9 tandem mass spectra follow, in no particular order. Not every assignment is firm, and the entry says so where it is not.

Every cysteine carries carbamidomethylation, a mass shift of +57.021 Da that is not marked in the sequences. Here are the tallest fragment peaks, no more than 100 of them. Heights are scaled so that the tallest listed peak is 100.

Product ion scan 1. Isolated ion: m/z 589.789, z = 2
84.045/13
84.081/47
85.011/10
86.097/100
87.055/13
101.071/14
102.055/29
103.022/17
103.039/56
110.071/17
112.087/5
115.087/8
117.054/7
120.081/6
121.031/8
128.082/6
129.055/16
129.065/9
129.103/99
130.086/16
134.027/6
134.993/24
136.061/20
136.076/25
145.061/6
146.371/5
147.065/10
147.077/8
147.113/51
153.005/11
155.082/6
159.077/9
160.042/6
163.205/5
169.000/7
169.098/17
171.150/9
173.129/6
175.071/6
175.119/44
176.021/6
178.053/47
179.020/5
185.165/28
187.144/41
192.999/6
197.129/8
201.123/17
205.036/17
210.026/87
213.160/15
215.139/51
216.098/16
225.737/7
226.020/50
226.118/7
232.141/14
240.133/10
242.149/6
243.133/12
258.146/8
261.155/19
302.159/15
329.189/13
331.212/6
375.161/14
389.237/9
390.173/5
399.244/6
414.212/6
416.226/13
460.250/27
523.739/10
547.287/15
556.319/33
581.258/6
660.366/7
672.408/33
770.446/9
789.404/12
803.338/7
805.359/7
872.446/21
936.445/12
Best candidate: LEM[Oxidation]EISQANK
Estimated probability: 99%
Matched intensity: 37%; Cleavages seen: 7 of 9; From protein: Pre-rRNA-processing protein ESF2 (ESF2, P53743); Location: 233-242; Neutral mass: 1177.563 Da; Order taken from the database: L1-E2, Q7-A8
Peak labels: 86.097 -> Imm-L/I, 129.103 -> y(1)-18, 215.139 -> a(2), 147.113 -> y(1), 84.081 -> Imm-K-17, 102.055 -> Imm-E, 460.250 -> y(4), 872.446 -> y(8)-64, 261.155 -> y(2), 130.086 -> y(1)-17, 547.287 -> y(5), 101.071 -> Imm-Q, 87.055 -> Imm-N, 84.045 -> Imm-E-18, 936.445 -> y(8), 243.133 -> b(2), 789.404 -> y(7), 660.366 -> y(6), 390.173 -> b(3)

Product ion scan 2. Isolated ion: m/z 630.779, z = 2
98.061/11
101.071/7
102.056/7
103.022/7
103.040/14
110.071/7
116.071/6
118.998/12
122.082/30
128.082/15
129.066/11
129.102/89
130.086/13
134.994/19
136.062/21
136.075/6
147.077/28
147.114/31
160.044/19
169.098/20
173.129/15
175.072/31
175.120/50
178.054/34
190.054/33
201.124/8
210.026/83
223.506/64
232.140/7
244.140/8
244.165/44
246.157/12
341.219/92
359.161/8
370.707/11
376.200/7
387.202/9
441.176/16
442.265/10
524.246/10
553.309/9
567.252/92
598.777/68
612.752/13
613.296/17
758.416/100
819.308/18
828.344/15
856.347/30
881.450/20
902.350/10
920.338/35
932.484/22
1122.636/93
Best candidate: [Acetyl]-M[Oxidation]NDDRETPPK
Estimated probability: 98%
Matched intensity: 28%; Cleavages seen: 5 of 9; From protein: Phospholipid-transporting ATPase DRS2 (DRS2, P39524); Location: 1-10; Neutral mass: 1259.543 Da; Order taken from the database: N2-E6
Peak labels: 341.219 -> y(3), 129.102 -> y(1)-18, 244.165 -> y(2), 920.338 -> b(7), 190.054 -> b(1), 147.114 -> y(1), 856.347 -> b(7)-64, 819.308 -> b(6), 130.086 -> y(1)-17, 442.265 -> y(4), 553.309 -> y(5)-18, 102.056 -> Imm-E

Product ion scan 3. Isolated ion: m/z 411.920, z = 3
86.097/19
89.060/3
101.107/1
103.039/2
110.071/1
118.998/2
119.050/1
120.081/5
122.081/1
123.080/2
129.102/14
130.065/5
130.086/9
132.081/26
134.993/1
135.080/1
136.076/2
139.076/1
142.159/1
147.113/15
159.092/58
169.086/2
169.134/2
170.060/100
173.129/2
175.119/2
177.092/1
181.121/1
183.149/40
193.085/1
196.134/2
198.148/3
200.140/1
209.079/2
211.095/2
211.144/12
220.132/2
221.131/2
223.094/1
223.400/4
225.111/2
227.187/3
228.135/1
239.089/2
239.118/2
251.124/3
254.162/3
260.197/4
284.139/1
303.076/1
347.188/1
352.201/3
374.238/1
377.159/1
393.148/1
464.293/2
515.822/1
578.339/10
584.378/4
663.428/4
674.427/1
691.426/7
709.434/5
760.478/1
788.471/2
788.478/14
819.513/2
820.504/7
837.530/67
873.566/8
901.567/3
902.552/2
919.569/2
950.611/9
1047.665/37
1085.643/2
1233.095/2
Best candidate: WPLPRPINLK
Estimated probability: 99%
Matched intensity: 56%; Cleavages seen: 7 of 9; From protein: Low-affinity phosphate transporter PHO90 (PHO90, P39535); Location: 387-396; Neutral mass: 1232.738 Da; Order taken from the database: P4-R5, P6-I7
Peak labels: 837.530 -> y(7), 159.092 -> Imm-W, 183.149 -> int. PL-28, 1047.665 -> y(9), 86.097 -> Imm-L/I, 147.113 -> y(1), 129.102 -> y(1)-18, 211.144 -> int. PL, 578.339 -> int. PRPIN, 950.611 -> y(8), 130.086 -> y(1)-17, 820.504 -> y(7)-17, 691.426 -> int. PRPINL, 260.197 -> y(2), 584.378 -> y(5), 254.162 -> int. PR, 200.140 -> int. IN-28, 374.238 -> y(3), 284.139 -> b(2), 101.107 -> Imm-K, 228.135 -> int. IN, 515.822 -> y(9)-17^2

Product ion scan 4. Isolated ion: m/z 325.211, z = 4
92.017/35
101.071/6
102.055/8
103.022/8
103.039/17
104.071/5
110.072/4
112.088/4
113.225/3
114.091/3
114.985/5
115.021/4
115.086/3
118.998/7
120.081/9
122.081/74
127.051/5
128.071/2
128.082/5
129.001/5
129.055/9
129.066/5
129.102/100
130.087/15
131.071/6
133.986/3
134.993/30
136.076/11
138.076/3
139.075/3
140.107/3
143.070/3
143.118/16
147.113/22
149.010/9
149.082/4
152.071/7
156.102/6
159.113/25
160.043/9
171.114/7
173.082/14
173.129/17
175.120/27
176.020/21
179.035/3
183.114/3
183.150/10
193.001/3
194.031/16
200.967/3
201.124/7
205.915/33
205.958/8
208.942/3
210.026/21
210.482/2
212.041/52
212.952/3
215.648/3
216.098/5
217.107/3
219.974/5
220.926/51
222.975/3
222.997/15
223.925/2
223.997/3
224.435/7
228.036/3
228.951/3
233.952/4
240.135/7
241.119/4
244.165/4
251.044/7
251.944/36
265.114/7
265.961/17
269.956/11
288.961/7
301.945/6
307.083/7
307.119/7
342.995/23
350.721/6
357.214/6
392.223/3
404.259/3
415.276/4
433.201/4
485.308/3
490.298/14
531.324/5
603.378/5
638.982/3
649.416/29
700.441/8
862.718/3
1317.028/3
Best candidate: IKEVKPISQKK
Estimated probability: 90%
Matched intensity: 19%; Cleavages seen: 4 of 10; From protein: Nuclear polyadenylated RNA-binding protein NAB2 (NAB2, P32505); Location: 392-402; Neutral mass: 1296.815 Da; Order taken from the database: I1-K5, S8-K10
Peak labels: 129.102 -> y(1)-18, 649.416 -> precursor^2, 147.113 -> y(1), 130.087 -> y(1)-17, 490.298 -> y(4), 700.441 -> y(6), 102.055 -> Imm-E, 350.721 -> y(6)^2, 101.071 -> Imm-Q, 603.378 -> y(5)

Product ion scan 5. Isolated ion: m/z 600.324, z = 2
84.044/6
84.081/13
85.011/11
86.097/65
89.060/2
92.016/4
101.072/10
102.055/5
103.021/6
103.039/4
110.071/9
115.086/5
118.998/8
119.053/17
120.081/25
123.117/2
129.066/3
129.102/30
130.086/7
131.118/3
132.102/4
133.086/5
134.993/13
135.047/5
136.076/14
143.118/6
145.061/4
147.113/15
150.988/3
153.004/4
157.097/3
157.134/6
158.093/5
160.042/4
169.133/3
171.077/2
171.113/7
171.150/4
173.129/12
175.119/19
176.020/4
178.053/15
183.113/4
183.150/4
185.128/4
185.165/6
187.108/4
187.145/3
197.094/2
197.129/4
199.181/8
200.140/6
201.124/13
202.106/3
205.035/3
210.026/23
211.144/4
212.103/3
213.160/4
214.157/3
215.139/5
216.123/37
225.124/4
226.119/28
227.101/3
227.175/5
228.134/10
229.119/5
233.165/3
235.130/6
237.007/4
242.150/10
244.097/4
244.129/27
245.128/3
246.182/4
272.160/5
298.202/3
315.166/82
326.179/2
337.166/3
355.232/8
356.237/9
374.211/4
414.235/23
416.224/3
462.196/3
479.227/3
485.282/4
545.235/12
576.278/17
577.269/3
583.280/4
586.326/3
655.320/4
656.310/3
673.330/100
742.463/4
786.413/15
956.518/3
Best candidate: TAAGIATPPSSAR
Estimated probability: 75%
Neutral mass: 1198.633 Da
Peak labels: 86.097 -> Imm-L/I, 226.119 -> b(3)-18, 244.129 -> b(3), 414.235 -> b(5), 175.119 -> y(1), 786.413 -> y(8), 158.093 -> y(1)-17, 586.326 -> b(7), 956.518 -> y(10)

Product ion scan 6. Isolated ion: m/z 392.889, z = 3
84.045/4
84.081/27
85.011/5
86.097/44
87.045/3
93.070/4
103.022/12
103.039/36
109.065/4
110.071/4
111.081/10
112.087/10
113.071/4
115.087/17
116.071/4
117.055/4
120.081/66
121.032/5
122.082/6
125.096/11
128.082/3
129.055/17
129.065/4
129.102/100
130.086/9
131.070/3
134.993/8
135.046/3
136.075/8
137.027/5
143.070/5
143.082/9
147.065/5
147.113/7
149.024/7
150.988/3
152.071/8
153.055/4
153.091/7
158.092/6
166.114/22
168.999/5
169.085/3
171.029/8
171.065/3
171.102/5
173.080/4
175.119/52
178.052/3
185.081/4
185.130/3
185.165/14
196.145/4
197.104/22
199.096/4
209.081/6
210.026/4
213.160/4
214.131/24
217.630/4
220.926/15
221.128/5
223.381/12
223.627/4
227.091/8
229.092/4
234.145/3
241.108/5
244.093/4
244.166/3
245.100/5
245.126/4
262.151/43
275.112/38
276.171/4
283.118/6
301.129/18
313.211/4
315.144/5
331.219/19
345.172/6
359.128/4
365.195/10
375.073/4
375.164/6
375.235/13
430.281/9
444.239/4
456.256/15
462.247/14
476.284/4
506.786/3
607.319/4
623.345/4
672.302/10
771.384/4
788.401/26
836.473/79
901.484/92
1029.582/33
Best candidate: FKIVNEDRR
Estimated probability: 99%
Matched intensity: 34%; Cleavages seen: 7 of 8; From protein: Deoxycytidylate deaminase (DCD1, P06773); Location: 123-131; Neutral mass: 1175.645 Da; Order taken from the database: N5-E6
Peak labels: 901.484 -> y(7), 120.081 -> Imm-F, 175.119 -> y(1), 86.097 -> Imm-L/I, 1029.582 -> y(8), 84.081 -> Imm-K-17, 788.401 -> y(6), 166.114 -> y(2)^2, 331.219 -> y(2), 112.087 -> Imm-R-17, 672.302 -> y(5)-17, 158.092 -> y(1)-17, 345.172 -> y(5)^2, 223.627 -> y(3)^2, 84.045 -> Imm-E-18, 276.171 -> b(2), 313.211 -> y(2)-18, 506.786 -> y(8)-17^2

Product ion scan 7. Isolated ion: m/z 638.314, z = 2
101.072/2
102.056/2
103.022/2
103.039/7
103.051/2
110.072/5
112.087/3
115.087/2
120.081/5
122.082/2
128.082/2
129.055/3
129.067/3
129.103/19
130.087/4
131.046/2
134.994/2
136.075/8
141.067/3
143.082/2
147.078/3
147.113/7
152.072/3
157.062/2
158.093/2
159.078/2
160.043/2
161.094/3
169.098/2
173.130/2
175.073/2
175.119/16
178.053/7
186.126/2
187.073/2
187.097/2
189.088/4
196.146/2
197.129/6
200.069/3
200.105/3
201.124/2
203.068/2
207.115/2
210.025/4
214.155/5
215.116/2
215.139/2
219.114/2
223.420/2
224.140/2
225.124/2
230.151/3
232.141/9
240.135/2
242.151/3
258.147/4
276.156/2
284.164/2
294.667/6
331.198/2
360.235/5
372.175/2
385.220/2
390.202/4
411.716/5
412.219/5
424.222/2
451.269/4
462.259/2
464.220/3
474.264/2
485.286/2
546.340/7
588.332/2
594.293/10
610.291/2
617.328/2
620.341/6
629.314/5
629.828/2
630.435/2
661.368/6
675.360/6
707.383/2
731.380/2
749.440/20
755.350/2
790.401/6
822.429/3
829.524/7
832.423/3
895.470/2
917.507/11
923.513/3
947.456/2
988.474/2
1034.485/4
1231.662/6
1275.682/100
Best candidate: QLSDTNNLNEK
Estimated probability: 90%
Matched intensity: 15%; Cleavages seen: 8 of 10; From protein: PHO85 cyclin-6 (PCL6, P40038); Location: 122-132; Neutral mass: 1274.613 Da; Order taken from the database: Q1-L2, N7-L8
Peak labels: 129.103 -> y(1)-18, 147.113 -> y(1), 214.155 -> a(2), 629.314 -> precursor-18^2, 130.087 -> y(1)-17, 1034.485 -> y(9), 258.147 -> y(2)-18, 390.202 -> y(3), 242.151 -> b(2), 832.423 -> y(7), 225.124 -> b(2)-17, 731.380 -> y(6), 101.072 -> a(1), 947.456 -> y(8), 102.056 -> Imm-E, 276.156 -> y(2), 617.328 -> y(5), 755.350 -> b(7)-18, 224.140 -> b(2)-18

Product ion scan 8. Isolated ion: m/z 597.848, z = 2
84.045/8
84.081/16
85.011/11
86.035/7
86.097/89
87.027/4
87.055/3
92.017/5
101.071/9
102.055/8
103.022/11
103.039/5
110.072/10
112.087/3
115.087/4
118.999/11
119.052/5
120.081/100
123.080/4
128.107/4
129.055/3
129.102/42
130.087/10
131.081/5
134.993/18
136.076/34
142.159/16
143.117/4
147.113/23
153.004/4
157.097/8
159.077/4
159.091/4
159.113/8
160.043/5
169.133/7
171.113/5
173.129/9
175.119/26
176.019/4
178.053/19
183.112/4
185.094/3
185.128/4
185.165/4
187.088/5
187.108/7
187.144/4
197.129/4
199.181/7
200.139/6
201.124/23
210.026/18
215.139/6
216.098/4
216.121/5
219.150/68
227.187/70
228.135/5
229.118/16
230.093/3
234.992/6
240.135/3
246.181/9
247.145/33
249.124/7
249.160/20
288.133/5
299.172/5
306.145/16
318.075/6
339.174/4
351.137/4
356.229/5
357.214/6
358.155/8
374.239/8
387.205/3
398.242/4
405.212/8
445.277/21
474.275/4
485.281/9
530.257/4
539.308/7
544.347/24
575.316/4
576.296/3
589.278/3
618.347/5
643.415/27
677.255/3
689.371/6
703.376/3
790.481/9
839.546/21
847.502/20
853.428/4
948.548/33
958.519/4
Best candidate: VFTGFVVAQVK
Estimated probability: 99%
Matched intensity: 43%; Cleavages seen: 9 of 10; From protein: Multiple RNA-binding domain-containing protein 1 (MRD1, Q06106); Location: 685-695; Neutral mass: 1193.681 Da; Order taken from the database: V1-F2
Peak labels: 120.081 -> Imm-F, 219.150 -> a(2), 129.102 -> y(1)-18, 948.548 -> y(9), 247.145 -> b(2), 643.415 -> y(6), 544.347 -> y(5), 147.113 -> y(1), 445.277 -> y(4), 847.502 -> y(8), 84.081 -> Imm-K-17, 306.145 -> int. FTG, 130.087 -> y(1)-17, 790.481 -> y(7), 101.071 -> Imm-Q, 246.181 -> y(2), 84.045 -> Imm-Q-17, 405.212 -> b(4), 374.239 -> y(3), 539.308 -> y(10)-18^2, 357.214 -> y(3)-17, 288.133 -> int. FTG-18, 356.229 -> y(3)-18, 299.172 -> int. VAQ, 398.242 -> int. VVAQ, 387.205 -> b(4)-18

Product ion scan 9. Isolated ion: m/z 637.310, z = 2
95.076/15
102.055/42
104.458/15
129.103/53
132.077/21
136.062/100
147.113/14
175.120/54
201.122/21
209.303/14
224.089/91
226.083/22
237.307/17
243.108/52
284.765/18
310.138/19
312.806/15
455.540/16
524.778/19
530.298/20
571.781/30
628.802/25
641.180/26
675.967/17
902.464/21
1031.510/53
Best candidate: NQEDEKNLQR
Estimated probability: 90%
Matched intensity: 39%; Cleavages seen: 4 of 9; From protein: Regulator of Ty1 transposition protein 102 (RTT102, P53330); Location: 66-75; Neutral mass: 1272.605 Da; Order taken from the database: N1-Q2, D4-K6, N7-Q9
Peak labels: 175.120 -> y(1), 1031.510 -> y(8), 243.108 -> b(2), 102.055 -> Imm-E, 571.781 -> y(9)-17^2, 628.802 -> precursor-17^2, 226.083 -> b(2)-17, 902.464 -> y(7), 530.298 -> y(4)

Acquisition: Organisms in this study: Chlamydomonas reinhardtii and Saccharomyces cerevisiae. Protein digestion was performed with trypsin. Measured on Q Exactive HF. The software merged each recognised isotope cluster into one peak at charge 1.